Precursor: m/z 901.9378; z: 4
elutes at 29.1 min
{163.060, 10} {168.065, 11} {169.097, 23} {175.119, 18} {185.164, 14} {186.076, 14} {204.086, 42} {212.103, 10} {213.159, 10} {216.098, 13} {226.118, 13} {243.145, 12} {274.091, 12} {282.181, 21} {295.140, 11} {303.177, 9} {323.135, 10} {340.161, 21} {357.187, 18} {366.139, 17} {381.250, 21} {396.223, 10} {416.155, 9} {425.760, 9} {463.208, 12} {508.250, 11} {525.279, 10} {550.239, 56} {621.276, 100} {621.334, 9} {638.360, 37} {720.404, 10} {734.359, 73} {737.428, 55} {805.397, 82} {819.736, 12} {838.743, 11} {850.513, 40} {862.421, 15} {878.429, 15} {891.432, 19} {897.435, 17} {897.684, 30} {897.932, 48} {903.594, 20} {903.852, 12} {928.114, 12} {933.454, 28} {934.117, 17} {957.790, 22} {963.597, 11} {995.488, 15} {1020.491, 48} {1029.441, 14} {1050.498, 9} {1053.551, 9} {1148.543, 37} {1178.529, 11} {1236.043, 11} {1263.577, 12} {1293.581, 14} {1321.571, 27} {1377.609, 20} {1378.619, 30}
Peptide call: KNNPAIVIIGNN[Deamidated]GQIHYDHQNDGASQALASC[Carbamidomethyl]QR 90%
Molecular formula: C150H238N50O52S
Monoisotopic mass: 3603.7237 Da
Error: -0.4 ppm
Bonds covered: 23 of 32
Order not shown by the fragments: K1-N2, P4-A5, G10-N11, G13-I15, H16-Q20
Annotation: 621.276 y5, 805.397 y7, 734.359 y6, 550.239 y4, 737.428 b7, 1020.491 y9, 897.932 parent-NH3^4 13C, 850.513 b8, 1148.543 y11, 638.360 b6, 897.684 parent-NH3^4, 1378.619 y13 13C, 933.454 y8, 1321.571 y24^2, 169.097 int. PA, 957.790 b27^3, 282.181 int. PAI, 340.161 b3-NH3, 381.250 int. PAIV, 1377.609 y13, 891.432 b25^3, 175.119 y1, 357.187 b3, 934.117 b26^3, 897.435 parent-H2O^4, 862.421 b24^3, 995.488 b28^3, 185.164 int. IV-CO, 1029.441 y18^2, 216.098 int. SQ, 226.118 b2-NH3, 463.208 y3, 243.145 b2, 819.736 b22^3, 1263.577 y12, 508.250 b5-NH3, 1236.043 y22^2, 963.597 b9, 1178.529 y21^2, 838.743 b23^3, 525.279 b5, 396.223 int. NPAI, 720.404 b7-NH3, 213.159 int. IV, 212.103 int. NP, 621.334 b6-NH3, 303.177 y2, 425.760 b8^2, 416.155 int. HYD

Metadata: Peptides were produced with trypsin as the protease. The spectra were recorded with HCD fragmentation.